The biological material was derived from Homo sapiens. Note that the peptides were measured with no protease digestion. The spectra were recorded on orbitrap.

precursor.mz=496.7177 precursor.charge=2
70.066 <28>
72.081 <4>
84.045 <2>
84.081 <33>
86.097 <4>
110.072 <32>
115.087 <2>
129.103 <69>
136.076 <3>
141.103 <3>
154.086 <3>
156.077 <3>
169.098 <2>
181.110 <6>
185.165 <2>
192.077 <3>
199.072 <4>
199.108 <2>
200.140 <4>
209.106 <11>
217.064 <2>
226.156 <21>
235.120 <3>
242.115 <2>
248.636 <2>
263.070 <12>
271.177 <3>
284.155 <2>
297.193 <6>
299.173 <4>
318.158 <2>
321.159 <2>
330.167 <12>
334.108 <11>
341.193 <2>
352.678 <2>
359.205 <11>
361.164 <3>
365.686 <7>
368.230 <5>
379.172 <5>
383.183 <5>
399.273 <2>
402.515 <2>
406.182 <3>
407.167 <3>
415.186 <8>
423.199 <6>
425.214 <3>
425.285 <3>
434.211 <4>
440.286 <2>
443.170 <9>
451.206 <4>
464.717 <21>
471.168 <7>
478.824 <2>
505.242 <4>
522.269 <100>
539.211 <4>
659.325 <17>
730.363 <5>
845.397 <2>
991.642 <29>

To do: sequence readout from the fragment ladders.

With m/z 496.7177 and charge 2+, the precursor has a neutral mass of 991.421 Da.

With water plus a proton (19.018) as the starting point, the y ladder from the C-terminus reads:
y? 425.214: +406.196 = an open gap
y? 522.269: +97.055 = P
y? 659.325: +137.056 = H
y? 730.363: +71.038 = A
y? 845.397: +115.034 = D
The last y ion falls 147.03 short of MH+, which corresponds to M(+15.99)

b ladder, read from the N-terminal end, beginning with a proton (1.007):
b2 263.070: +262.063 = a gap, perhaps D + M(+15.99), or M + M
b3 334.108: +71.038 = A
b4 471.168: +137.060 = H

Together the steps give M(+15.99)DAHP(406.196 Da), with each open stretch written as its mass.

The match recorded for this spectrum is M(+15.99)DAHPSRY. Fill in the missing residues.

406.196 = SRY (calculated 406.196)
Its calculated mass is 991.418 Da, and the precursor gives 991.421.

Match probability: 0.99
Labelled peaks:
ion	m/z
immonium P	70.066
immonium H	110.072
immonium Y	136.076
int(AH-28)	181.110
b(2)-64	199.072
int(AH)	209.106
int(HP)	235.120
b(2)	263.070
y(2)-17	321.159
y(5)(2+)	330.167
b(3)	334.108
int(PSR)	341.193
y(6)(2+)	365.686
b(7)(2+)	406.182
b(4)-64	407.167
y(7)(2+)	423.199
y(3)	425.214
a(4)	443.170
prec-64(2+)	464.717
b(4)	471.168
y(4)-17	505.242
y(4)	522.269
y(5)	659.325
y(6)	730.363
y(7)	845.397